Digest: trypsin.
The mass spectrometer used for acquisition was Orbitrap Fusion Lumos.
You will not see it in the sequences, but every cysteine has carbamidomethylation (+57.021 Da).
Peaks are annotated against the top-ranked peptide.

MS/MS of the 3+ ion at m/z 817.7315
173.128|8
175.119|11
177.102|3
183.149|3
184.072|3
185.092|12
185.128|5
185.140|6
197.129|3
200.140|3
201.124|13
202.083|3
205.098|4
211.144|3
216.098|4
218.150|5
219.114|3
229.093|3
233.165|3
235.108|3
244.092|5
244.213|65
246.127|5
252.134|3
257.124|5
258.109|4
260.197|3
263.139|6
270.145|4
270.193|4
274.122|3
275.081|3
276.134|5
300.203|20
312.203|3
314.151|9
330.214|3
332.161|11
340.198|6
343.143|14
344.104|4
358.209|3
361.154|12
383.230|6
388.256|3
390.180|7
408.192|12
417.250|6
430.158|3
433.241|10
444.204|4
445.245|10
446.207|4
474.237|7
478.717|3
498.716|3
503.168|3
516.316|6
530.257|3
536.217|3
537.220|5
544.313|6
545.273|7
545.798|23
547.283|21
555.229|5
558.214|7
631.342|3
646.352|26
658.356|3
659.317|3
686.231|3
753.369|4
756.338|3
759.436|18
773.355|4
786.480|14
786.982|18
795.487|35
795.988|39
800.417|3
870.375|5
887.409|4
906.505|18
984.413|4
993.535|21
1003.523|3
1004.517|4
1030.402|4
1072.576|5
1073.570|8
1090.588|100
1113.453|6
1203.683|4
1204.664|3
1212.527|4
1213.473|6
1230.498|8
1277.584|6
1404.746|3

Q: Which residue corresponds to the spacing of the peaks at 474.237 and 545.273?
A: The difference is 71.036, which corresponds to alanine (A), residue mass 71.037.

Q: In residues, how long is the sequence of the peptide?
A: A total of 23 residues.

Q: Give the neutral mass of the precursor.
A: 2450.173 Da, found by subtracting 1.00728 from the m/z and multiplying the difference by 3.

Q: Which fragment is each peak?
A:
218.150  y2 +AK
433.241  y4 +SQ
547.283  y5 +N
646.352  y6 +V
759.436  y7 +L
906.505  y8 +F
993.535  y9 +S
1090.588  y10 +P
545.798  y10(2+)
1203.683  y11 +L
1404.746  y14 +GGS
201.124  b2 +VT
361.154  b3 +C
474.237  b4 +I
545.273  b5 +A
659.317  b6 +N
773.355  b7 +N
887.409  b8 +N
200.140  y2-18
530.257  y5-17
445.245  y8-17(2+)
1072.576  y10-18
1073.570  y10-17
343.143  b3-18
756.338  b7-17
870.375  b8-17
1030.402  b9-17
1230.498  b12-18
173.128  a2
183.149  int LP-28
184.072  int NS-18
185.092  int PS
185.128  int IA
202.083  int NS
211.144  int LP
216.098  int SQ
229.093  int NN
235.108  int SF
246.127  int CI-28
274.122  int CI
275.081  int NC
314.151  int PSF-18
332.161  int PSF
446.207  int TCIA
503.168  int NNNC
544.313  int PSFLV
658.356  int PSFLVN

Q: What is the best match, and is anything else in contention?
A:
#1 VTCIANNNCGGSLPSFLVNSQAK - 0.99

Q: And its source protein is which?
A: START domain containing protein (EHI_109680, C4M3J8), residues 164 to 186.

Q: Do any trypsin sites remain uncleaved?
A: It has none.

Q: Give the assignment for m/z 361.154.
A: m/z 361.154: b3, the first 3 residues (VTC), charge 1+.